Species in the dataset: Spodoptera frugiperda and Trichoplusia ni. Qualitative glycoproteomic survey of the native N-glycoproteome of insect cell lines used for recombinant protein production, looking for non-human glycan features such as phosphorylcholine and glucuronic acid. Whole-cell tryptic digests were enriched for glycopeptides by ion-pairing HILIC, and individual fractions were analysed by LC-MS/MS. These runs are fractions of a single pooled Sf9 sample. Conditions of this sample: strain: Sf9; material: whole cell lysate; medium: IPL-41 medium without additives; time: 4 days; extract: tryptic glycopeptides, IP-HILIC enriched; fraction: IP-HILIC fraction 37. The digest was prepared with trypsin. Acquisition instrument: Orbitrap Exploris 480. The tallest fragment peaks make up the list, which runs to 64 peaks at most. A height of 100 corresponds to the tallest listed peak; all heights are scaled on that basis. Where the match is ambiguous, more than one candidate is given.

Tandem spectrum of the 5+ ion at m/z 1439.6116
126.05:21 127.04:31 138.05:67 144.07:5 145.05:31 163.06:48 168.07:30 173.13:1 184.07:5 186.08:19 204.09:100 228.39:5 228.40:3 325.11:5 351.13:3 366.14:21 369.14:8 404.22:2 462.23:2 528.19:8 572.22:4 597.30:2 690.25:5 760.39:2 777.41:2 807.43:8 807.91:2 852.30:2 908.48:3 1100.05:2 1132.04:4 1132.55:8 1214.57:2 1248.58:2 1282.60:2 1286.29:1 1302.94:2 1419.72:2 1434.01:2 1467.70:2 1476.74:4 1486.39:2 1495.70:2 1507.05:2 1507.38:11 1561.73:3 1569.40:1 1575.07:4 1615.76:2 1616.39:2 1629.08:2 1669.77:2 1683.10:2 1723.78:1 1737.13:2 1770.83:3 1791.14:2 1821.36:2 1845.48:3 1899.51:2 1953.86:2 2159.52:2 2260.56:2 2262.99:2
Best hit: unidentified